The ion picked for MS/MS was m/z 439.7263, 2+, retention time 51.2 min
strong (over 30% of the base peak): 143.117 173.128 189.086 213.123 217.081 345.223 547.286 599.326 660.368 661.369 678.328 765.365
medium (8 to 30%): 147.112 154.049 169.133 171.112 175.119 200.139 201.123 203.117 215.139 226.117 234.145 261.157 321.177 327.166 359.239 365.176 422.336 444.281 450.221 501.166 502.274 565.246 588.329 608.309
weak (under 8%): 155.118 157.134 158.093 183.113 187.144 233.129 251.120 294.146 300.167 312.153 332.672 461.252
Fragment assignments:
y_1: 147.112
y_2: 234.145
y_3: 321.177
y_4: 450.221
y_5: 565.246
y_6: 678.328
y_7: 765.365
b_2: 201.123
b_2-H2O: 183.113
a_2: 173.128
Likeliest peptide: LSLDESSK
Conf.: almost certain
Mods: none | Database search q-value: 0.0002

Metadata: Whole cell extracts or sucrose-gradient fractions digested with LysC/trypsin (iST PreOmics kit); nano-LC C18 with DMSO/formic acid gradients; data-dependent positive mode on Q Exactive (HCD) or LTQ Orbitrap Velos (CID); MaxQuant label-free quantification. Proteolysis: trypsin. Fragmentation used: HCD.